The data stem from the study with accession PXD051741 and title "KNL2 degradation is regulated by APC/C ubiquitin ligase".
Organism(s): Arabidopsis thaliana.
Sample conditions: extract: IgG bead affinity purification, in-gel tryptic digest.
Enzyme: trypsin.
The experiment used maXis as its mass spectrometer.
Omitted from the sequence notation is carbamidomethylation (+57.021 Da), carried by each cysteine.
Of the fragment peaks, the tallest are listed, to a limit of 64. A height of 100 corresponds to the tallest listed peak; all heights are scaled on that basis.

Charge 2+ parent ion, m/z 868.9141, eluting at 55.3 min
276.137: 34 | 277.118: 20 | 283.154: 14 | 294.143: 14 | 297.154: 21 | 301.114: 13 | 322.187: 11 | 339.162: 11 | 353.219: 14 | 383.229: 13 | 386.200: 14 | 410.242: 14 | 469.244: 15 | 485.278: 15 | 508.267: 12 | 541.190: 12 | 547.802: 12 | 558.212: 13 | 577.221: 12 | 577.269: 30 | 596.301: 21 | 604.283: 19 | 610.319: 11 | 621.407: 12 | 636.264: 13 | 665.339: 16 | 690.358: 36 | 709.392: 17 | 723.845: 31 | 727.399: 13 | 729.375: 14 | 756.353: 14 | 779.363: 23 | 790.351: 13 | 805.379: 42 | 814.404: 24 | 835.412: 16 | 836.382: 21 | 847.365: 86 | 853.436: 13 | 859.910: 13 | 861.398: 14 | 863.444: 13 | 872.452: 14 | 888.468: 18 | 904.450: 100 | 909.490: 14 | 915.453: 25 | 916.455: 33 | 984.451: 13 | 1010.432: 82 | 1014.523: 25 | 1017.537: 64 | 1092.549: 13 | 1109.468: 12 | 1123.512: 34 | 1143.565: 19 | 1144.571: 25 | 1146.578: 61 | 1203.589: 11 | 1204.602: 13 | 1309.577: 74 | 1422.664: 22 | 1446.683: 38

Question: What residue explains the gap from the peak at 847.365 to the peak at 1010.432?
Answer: Gap: 163.067 | Match: tyrosine (Y) | Residue mass: 163.063

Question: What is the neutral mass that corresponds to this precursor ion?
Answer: Multiplying (m/z − 1.00728) by 2 gives a neutral mass of 1735.814 Da.

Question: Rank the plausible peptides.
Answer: AGSVLGELYGADWENR (confidence 99%)

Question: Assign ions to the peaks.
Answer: 604.283 = y4, 790.351 = y6 +AD, 847.365 = y7 +G, 1010.432 = y8 +Y, 1123.512 = y9 +L, 1309.577 = y11 +GE, 1422.664 = y12 +L, 485.278 = b6, 727.399 = b8 +EL, 297.154 = b4-H2O, 410.242 = b5-H2O, 596.301 = b7-H2O, 709.392 = b8-H2O, 872.452 = b9-H2O, 859.910 = parent-H2O²⁺

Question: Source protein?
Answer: Retinoblastoma-related protein 1 (RBR1, Q9LKZ3), residues 126 to 141; the same sequence is also encoded elsewhere (other genes: 2).

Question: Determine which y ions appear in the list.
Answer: y4, y6, y7, y8, y9, y11 and y12.

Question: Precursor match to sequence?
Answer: The computed m/z is 868.9156; the error is therefore -1.7 ppm.